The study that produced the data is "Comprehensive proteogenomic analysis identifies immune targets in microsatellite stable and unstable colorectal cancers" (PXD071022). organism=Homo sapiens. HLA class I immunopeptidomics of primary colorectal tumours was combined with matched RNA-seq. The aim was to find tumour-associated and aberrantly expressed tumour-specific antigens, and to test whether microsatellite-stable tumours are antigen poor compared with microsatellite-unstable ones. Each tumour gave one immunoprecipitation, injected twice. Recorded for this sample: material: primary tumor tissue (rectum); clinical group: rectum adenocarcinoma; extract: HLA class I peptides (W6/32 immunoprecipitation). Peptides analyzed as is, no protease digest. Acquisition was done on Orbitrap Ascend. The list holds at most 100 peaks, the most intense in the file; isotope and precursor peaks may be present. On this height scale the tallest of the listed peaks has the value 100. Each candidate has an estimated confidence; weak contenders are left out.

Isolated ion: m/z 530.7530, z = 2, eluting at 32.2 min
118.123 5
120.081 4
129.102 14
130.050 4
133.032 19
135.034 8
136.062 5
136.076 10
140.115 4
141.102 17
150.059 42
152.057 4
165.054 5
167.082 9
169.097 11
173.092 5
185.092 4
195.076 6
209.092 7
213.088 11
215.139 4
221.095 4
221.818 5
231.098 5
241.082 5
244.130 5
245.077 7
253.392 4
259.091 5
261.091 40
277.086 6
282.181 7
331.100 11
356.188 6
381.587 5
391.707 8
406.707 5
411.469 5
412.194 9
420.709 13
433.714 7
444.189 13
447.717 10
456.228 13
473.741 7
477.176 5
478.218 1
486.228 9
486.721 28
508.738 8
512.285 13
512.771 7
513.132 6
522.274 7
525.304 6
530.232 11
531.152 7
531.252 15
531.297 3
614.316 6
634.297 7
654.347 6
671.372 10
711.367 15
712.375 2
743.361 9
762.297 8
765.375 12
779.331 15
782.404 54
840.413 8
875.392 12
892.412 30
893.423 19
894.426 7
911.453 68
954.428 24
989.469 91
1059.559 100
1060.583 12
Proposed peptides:
1. APLKDEQEM	confident
Modifications: none
Molecular formula: C44H73N11O17S
Mass error: +0.7 ppm
Explained intensity: 51%
Source protein: E3 ubiquitin-protein ligase MYCBP2 (MYCBP2, O75592)
Location: 2974-2982
Protein's organism: Homo sapiens
Neutral mass: 1059.491 Da
Residues the ladder does not order: K4-D5
Peak labels: 150.059 = y1 | 779.331 = y6 | 892.412 = y7 | 989.469 = y8 | 169.097 = b2 | 282.181 = b3 | 525.304 = b5 | 654.347 = b6 | 782.404 = b7 | 391.707 = b7++ | 911.453 = b8 | 456.228 = b8++ | 261.091 = y2-H2O | 762.297 = y6-NH3 | 486.228 = y8-H2O++ | 486.721 = y8-NH3++ | 765.375 = b7-NH3 | 447.717 = b8-NH3++ | 141.102 = a2 | 244.130 = KD internal | 245.077 = DE internal | 711.367 = PLKDEQ internal | 712.375 = PLKDEQ internal 13C | 893.423 = y7 13C | 894.426 = y7 13C2